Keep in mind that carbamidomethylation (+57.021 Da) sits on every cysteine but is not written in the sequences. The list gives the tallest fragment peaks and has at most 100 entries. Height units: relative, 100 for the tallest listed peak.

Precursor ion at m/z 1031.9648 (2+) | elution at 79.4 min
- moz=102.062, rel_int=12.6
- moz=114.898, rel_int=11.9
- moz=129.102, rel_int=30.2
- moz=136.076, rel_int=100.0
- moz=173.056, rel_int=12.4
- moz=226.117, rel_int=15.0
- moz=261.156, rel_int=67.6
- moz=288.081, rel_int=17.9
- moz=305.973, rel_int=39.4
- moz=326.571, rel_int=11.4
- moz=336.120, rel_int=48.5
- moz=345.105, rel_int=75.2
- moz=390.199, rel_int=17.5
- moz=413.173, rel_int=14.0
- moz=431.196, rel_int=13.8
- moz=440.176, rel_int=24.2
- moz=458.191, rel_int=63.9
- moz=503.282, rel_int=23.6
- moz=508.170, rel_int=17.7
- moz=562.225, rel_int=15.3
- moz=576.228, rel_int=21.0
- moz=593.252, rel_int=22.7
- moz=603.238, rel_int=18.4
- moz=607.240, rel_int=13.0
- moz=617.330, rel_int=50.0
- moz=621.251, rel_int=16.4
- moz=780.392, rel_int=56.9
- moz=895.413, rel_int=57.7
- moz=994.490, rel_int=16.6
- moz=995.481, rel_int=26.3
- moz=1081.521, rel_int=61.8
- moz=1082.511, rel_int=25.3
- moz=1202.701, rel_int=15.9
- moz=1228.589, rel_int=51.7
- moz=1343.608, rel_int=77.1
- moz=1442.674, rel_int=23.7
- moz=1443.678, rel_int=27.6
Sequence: LGDGDYVDFSVDYNLENK
Est. probability: 99%
Mods: none
Monoisotopic mass: 2061.9167 Da
Error: -0.8 ppm
Intensity explained: 77%
Cleavages seen: 12 of 17
Organism: Clostridioides difficile
Stretches of unproven order: L1-D5, N17-K18
Fragment assignments:
y1-H2O	129.102
Imm-Y	136.076
internal GD	173.056
y2	261.156
internal DGD	288.081
internal GDY	336.120
internal GDGD	345.105
y3	390.199
b5-H2O	440.176
b5	458.191
y4	503.282
b6-H2O	603.238
y5	617.330
b6	621.251
y6	780.392
y7	895.413
y8	994.490
y9	1081.521
y10	1228.589
y11	1343.608
y12	1442.674
y12 M+1	1443.678

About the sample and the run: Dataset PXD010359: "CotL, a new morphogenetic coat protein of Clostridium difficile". Sample origin: Clostridioides difficile 630. Sample conditions: strain: 630; material: spores; extract: total spore proteins, urea 8 M. Protein digestion was performed with trypsin. The fragmentation method was HCD, and the measurements were made on Q Exactive HF.